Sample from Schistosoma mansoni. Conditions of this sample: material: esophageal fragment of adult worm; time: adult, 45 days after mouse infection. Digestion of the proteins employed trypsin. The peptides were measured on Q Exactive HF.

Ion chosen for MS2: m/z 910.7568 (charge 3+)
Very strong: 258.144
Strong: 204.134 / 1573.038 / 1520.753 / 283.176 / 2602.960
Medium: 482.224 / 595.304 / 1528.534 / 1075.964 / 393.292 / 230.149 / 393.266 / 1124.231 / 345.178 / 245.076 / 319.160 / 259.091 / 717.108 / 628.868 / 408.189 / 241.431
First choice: SGIVDETSEEYPGKVDNSDILYDGK - good, 90%
Formula: C117H180N28O47
Mass error: -2.6 ppm
Explained intensity: 58%
Cleavages seen: 6 of 24
From protein: Ubiquitin carboxyl-terminal hydrolase (A0A3Q0KLB4)
Organism: Schistosoma mansoni
Assignments: 258.14 is b3, 204.13 is y2, 1520.75 is y14, 283.18 is internal PGK, 482.22 is y4, 595.30 is y5, 230.15 is a3, 245.08 is internal DE, 319.16 is y3, 259.09 is internal EE